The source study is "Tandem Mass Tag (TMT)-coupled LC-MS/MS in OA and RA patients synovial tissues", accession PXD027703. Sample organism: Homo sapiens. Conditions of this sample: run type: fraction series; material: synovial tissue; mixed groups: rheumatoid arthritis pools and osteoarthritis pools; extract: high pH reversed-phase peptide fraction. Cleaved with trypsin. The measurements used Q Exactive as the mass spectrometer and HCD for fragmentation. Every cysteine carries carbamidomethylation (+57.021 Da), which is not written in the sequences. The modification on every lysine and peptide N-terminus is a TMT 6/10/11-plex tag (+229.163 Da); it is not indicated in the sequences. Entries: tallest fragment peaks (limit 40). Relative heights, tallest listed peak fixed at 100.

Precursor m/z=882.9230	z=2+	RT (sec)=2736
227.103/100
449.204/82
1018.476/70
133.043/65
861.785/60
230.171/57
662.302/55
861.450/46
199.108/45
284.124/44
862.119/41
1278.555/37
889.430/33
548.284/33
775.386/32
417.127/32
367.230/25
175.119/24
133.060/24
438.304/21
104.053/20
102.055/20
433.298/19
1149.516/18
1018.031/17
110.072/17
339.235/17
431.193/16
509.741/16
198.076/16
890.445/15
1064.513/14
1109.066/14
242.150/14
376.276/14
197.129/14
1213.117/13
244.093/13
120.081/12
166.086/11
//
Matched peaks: y1 = 133.060 | b4 = 662.302 | b5 = 775.386 | b6 = 889.430 | b7 = 1018.476 | b8 = 1149.516 | b9 = 1278.555 | E immonium = 102.055 | M immonium = 104.053 | cleaved tag = 230.171
Best candidate: MEGDLNEMEIQLN (99%)
Chemical formula: C70[13C]4H122N17[15N]O27S2 | Calculated mass: 1763.8273 Da | Precursor mass error: +2.4 ppm | Share of listed intensity explained: 30% | Cleavages seen: 7 of 12 | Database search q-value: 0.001 | Measured neutral mass: 1763.831 Da